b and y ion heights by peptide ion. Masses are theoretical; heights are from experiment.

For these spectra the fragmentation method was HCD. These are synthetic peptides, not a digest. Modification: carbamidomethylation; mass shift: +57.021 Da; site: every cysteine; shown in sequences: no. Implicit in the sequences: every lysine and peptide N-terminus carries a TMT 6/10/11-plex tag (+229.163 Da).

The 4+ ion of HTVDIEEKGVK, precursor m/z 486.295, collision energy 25
> m/z 184.118; height 20; annotation b(1)^2
> m/z 234.642; height 90; annotation b(2)^2
> m/z 238.176; height 10; annotation y(2)^2
> m/z 284.176; height 130; annotation b(3)^2
> m/z 340.227; height 10; annotation y(5)^3
> m/z 341.690; height 609; annotation b(4)^2
> m/z 367.229; height 90; annotation b(1)
> m/z 376.276; height 300; annotation y(1)
> m/z 383.241; height 40; annotation y(6)^3
> m/z 398.232; height 150; annotation b(5)^2
> m/z 420.936; height 30; annotation y(7)^3
> m/z 445.315; height 300; annotation y(4)^2
> m/z 459.278; height 20; annotation y(8)^3
> m/z 462.753; height 250; annotation b(6)^2
> m/z 468.277; height 649; annotation b(2)
> m/z 470.938; height 210; annotation b(8)^3
> m/z 475.344; height 50; annotation y(2)
> m/z 489.945; height 100; annotation b(9)^3
> m/z 509.837; height 579; annotation y(5)^2
> m/z 522.968; height 20; annotation b(10)^3
> m/z 527.274; height 90; annotation b(7)^2
> m/z 532.366; height 260; annotation y(3)
> m/z 567.345; height 80; annotation b(3)
> m/z 574.358; height 849; annotation y(6)^2
> m/z 630.900; height 270; annotation y(7)^2
> m/z 682.372; height 320; annotation b(4)
> m/z 688.414; height 999; annotation y(8)^2
> m/z 734.414; height 40; annotation b(9)^2
> m/z 737.948; height 40; annotation y(9)^2
> m/z 795.456; height 80; annotation b(5)
> m/z 924.499; height 20; annotation b(6)

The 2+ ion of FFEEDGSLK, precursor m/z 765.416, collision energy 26
> m/z 376.276; height 270; annotation y(1)
> m/z 377.239; height 320; annotation b(1)
> m/z 489.360; height 90; annotation y(2)
> m/z 524.307; height 140; annotation b(2)
> m/z 576.392; height 30; annotation y(3)
> m/z 577.301; height 20; annotation y(8)^2
> m/z 633.413; height 999; annotation y(4)
> m/z 653.350; height 230; annotation b(3)
> m/z 748.440; height 190; annotation y(5)
> m/z 782.392; height 170; annotation b(4)
> m/z 877.483; height 220; annotation y(6)
> m/z 897.419; height 829; annotation b(5)
> m/z 954.441; height 40; annotation b(6)
> m/z 1006.525; height 160; annotation y(7)
> m/z 1041.473; height 90; annotation b(7)
> m/z 1153.594; height 360; annotation y(8)
> m/z 1154.557; height 250; annotation b(8)

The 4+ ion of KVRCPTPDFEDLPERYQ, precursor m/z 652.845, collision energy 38
> m/z 147.076; height 130; annotation y(1)
> m/z 281.537; height 10; annotation b(3)^3
> m/z 294.218; height 50; annotation b(1)^2
> m/z 310.140; height 30; annotation y(2)
> m/z 334.881; height 20; annotation b(4)^3
> m/z 346.672; height 230; annotation y(5)^2
> m/z 400.914; height 70; annotation b(6)^3
> m/z 421.802; height 20; annotation b(3)^2
> m/z 433.265; height 10; annotation b(7)^3
> m/z 466.241; height 120; annotation y(3)
> m/z 471.608; height 649; annotation b(8)^3
> m/z 501.818; height 20; annotation b(4)^2
> m/z 520.630; height 60; annotation b(9)^3
> m/z 550.344; height 20; annotation b(5)^2
> m/z 563.645; height 120; annotation b(10)^3
> m/z 587.428; height 30; annotation b(1)
> m/z 595.283; height 160; annotation y(4)
> m/z 600.868; height 110; annotation b(6)^2
> m/z 601.987; height 440; annotation b(11)^3
> m/z 649.394; height 20; annotation b(7)^2
> m/z 692.336; height 999; annotation y(5)
> m/z 706.908; height 659; annotation b(8)^2
> m/z 780.442; height 80; annotation b(9)^2
> m/z 805.420; height 180; annotation y(6)
> m/z 844.963; height 60; annotation b(10)^2
> m/z 902.477; height 370; annotation b(11)^2
> m/z 920.447; height 100; annotation y(7)
> m/z 1049.490; height 40; annotation y(8)
> m/z 1196.558; height 20; annotation y(9)

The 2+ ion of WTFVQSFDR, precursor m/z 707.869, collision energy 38
> m/z 175.119; height 999; annotation y(1)
> m/z 290.146; height 40; annotation y(2)
> m/z 416.250; height 270; annotation b(1)
> m/z 437.214; height 30; annotation y(3)
> m/z 517.297; height 180; annotation b(2)
> m/z 524.246; height 60; annotation y(4)
> m/z 652.305; height 40; annotation y(5)
> m/z 664.366; height 250; annotation b(3)
> m/z 751.373; height 50; annotation y(6)
> m/z 763.434; height 190; annotation b(4)
> m/z 891.493; height 80; annotation b(5)
> m/z 898.442; height 70; annotation y(7)
> m/z 978.525; height 50; annotation b(6)
> m/z 999.489; height 150; annotation y(8)
> m/z 1240.620; height 70; annotation b(8)

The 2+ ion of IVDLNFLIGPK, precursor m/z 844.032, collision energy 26
> m/z 343.254; height 290; annotation b(1)
> m/z 376.276; height 50; annotation y(1)
> m/z 442.323; height 190; annotation b(2)
> m/z 473.328; height 340; annotation y(2)
> m/z 530.350; height 999; annotation y(3)
> m/z 557.350; height 579; annotation b(3)
> m/z 643.434; height 310; annotation y(4)
> m/z 670.434; height 140; annotation b(4)
> m/z 756.518; height 170; annotation y(5)
> m/z 784.477; height 190; annotation b(5)
> m/z 903.586; height 140; annotation y(6)
> m/z 931.545; height 240; annotation b(6)
> m/z 1017.629; height 150; annotation y(7)
> m/z 1044.629; height 360; annotation b(7)
> m/z 1130.714; height 390; annotation y(8)
> m/z 1157.713; height 619; annotation b(8)
> m/z 1214.735; height 190; annotation b(9)
> m/z 1245.740; height 160; annotation y(9)
> m/z 1344.809; height 220; annotation y(10)

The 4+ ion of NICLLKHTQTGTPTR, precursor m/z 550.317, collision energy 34
> m/z 175.119; height 260; annotation y(1)
> m/z 187.113; height 14; annotation y(3)^2
> m/z 344.213; height 55; annotation b(1)
> m/z 373.219; height 137; annotation y(3)
> m/z 380.701; height 14; annotation y(7)^2
> m/z 431.225; height 27; annotation y(8)^2
> m/z 446.609; height 287; annotation b(7)^3
> m/z 457.297; height 123; annotation b(2)
> m/z 480.292; height 383; annotation b(8)^3
> m/z 490.286; height 14; annotation y(11)^3
> m/z 499.754; height 82; annotation y(9)^2
> m/z 522.978; height 246; annotation b(9)^3
> m/z 531.289; height 274; annotation y(5)
> m/z 556.660; height 96; annotation b(10)^3
> m/z 575.668; height 82; annotation b(11)^3
> m/z 600.881; height 999; annotation b(6)^2
> m/z 609.350; height 82; annotation b(12)^3
> m/z 617.328; height 178; annotation b(3)
> m/z 632.336; height 479; annotation y(6)
> m/z 669.410; height 329; annotation b(7)^2
> m/z 675.384; height 123; annotation b(14)^3
> m/z 678.383; height 164; annotation y(10)^2
> m/z 719.934; height 27; annotation b(8)^2
> m/z 730.412; height 123; annotation b(4)
> m/z 734.925; height 55; annotation y(11)^2
> m/z 760.395; height 260; annotation y(7)
> m/z 783.963; height 14; annotation b(9)^2
> m/z 791.467; height 27; annotation y(12)^2
> m/z 843.496; height 55; annotation b(5)
> m/z 861.442; height 164; annotation y(8)
> m/z 871.483; height 14; annotation y(13)^2
> m/z 998.501; height 55; annotation y(9)

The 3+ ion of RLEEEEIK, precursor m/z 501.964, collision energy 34
> m/z 193.639; height 120; annotation b(1)^2
> m/z 245.184; height 70; annotation y(2)^2
> m/z 250.181; height 30; annotation b(2)^2
> m/z 314.703; height 400; annotation b(3)^2
> m/z 376.276; height 999; annotation y(1)
> m/z 379.224; height 360; annotation b(4)^2
> m/z 386.271; height 30; annotation b(1)
> m/z 443.745; height 549; annotation b(5)^2
> m/z 489.360; height 679; annotation y(2)
> m/z 499.355; height 10; annotation b(2)
> m/z 508.267; height 739; annotation b(6)^2
> m/z 564.809; height 140; annotation b(7)^2
> m/z 618.402; height 300; annotation y(3)
> m/z 628.398; height 20; annotation b(3)
> m/z 747.445; height 150; annotation y(4)
> m/z 757.441; height 30; annotation b(4)
> m/z 876.488; height 60; annotation y(5)
> m/z 886.483; height 30; annotation b(5)
> m/z 1005.530; height 10; annotation y(6)
> m/z 1015.526; height 90; annotation b(6)